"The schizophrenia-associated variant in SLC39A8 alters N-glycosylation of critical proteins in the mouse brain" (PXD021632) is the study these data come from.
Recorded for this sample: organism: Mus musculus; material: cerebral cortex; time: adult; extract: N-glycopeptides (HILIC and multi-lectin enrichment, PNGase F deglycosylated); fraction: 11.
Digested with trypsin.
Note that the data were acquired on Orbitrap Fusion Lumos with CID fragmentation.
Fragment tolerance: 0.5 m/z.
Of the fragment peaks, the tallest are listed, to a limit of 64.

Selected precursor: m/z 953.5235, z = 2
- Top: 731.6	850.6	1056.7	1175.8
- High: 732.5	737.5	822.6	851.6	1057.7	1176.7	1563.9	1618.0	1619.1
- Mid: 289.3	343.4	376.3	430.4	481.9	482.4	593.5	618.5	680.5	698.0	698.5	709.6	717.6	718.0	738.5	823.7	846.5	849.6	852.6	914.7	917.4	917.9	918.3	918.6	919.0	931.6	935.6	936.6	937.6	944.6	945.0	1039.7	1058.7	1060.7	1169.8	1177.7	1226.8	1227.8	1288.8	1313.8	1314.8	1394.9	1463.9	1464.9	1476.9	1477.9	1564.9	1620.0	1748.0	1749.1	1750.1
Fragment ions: b6 = 850.6, y6 = 731.6, y9 = 1056.7, b9 = 1175.8, b5 = 737.5, b13 = 1618.0, b9 iso1 = 1176.7, y9 iso1 = 1057.7, b6 iso1 = 851.6, b13 iso1 = 1619.1, y6 iso1 = 732.5, a6 = 822.6, y14 = 1563.9, y12 = 1313.8, y2 = 289.3, y11 = 1226.8, b3 = 593.5, y14 iso1 = 1564.9, b4 = 680.5, b5 iso1 = 738.5, b10 = 1288.8, y13 = 1476.9, y12 iso1 = 1314.8, b2 = 430.4, b1 = 343.4, y11 iso1 = 1227.8, precursor-H2O 2+ = 944.6, y7 = 846.5, y5 = 618.5, y13 iso1 = 1477.9, y10 = 1169.8, a5 = 709.6, b8 = 1060.7, y9-NH3 = 1039.7
Matches: {"(tmt)-LSYSGIPLN(deam)LTLDNR": "high, 99%"}
Molecular formula: C82[13C]4H141N20[15N]O27; Error: -4.5 ppm; Intensity explained: 76%; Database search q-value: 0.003; Measured neutral mass: 1905.032 Da; Residues the ladder does not order: P7-L8, T11-D13, N14-R15